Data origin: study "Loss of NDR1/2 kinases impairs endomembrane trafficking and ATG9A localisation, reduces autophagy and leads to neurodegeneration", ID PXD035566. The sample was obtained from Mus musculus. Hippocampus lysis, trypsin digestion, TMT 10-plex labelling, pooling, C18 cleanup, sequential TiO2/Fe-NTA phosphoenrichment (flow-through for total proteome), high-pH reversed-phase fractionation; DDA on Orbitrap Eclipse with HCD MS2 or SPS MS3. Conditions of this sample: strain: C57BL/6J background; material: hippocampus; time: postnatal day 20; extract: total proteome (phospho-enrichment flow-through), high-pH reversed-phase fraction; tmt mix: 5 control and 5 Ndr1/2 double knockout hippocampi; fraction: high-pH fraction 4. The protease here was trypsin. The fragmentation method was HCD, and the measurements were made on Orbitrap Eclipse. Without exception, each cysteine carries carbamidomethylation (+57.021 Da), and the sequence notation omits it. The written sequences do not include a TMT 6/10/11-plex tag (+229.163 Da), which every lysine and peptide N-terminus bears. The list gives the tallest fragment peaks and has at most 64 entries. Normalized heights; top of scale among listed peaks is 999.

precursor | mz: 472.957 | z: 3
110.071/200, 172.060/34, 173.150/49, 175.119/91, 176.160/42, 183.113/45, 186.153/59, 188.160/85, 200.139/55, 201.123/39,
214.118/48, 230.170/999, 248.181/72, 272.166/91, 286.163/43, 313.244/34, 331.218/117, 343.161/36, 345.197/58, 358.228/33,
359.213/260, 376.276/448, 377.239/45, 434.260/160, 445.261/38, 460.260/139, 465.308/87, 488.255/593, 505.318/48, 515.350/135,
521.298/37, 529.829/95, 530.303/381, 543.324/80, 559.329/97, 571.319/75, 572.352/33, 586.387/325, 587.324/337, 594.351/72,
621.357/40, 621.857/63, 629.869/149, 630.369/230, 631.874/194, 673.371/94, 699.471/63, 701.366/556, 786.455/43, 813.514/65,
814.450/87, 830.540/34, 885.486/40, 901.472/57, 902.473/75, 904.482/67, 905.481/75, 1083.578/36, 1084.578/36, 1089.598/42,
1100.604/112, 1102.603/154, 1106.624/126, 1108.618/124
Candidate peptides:
1) EEVNIARK (almost certain)
Modifications: only the fixed ones | Bond coverage: 7 of 7 | Protein's organism: Mus musculus | Measured neutral mass: 1415.849 Da | Stretches of unproven order: none
Matched peaks: int. VN at 214.118 | intact tag at 230.170 | a1 at 331.218 | int. EVN at 343.161 | b1 at 359.213 | y1 at 376.276 | a2 at 460.260 | y6++ at 465.308 | b2 at 488.255 | y2-NH3 at 515.350 | b7++ at 521.298 | y7++ at 529.829 | a3 at 559.329 | y3-NH3 at 586.387 | b3 at 587.324 | a4 at 673.371 | y4-NH3 at 699.471 | b4 at 701.366 | a5 at 786.455 | y5-NH3 at 813.514 | b5 at 814.450 | y5 at 830.540 | b6 at 885.486